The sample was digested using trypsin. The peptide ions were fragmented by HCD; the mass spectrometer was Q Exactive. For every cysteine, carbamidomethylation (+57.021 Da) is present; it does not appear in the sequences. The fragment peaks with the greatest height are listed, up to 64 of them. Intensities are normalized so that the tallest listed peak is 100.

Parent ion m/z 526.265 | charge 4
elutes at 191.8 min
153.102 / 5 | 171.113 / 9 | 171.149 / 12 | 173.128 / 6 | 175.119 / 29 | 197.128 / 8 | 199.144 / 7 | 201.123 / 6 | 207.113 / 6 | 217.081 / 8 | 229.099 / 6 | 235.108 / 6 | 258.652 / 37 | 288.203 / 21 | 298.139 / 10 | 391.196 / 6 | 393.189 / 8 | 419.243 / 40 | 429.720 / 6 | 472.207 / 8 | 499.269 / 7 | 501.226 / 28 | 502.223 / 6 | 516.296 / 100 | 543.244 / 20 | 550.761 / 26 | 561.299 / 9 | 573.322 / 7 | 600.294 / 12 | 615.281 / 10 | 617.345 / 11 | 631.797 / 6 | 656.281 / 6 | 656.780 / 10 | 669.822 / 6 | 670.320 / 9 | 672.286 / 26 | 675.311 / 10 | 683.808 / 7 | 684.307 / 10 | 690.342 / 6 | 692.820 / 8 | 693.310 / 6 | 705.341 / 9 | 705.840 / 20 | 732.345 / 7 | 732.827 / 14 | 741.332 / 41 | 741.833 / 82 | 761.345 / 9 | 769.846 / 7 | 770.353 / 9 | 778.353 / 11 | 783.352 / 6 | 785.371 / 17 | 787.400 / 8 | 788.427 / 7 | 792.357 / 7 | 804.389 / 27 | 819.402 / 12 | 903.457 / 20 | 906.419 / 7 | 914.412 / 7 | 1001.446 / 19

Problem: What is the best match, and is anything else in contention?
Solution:
- FGEKDLNVVVSELEACHR (secure, 99%)

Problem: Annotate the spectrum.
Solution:
y1	175.119
y3	472.207
y4	543.244
y5	672.286
y6	785.371
y6++	393.189
y7	914.412
y8	1001.446
y8++	501.226
y9++	550.761
y10++	600.294
b6	690.342
b7	804.389
b8	903.457

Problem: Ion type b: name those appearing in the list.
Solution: b6, b7 and b8.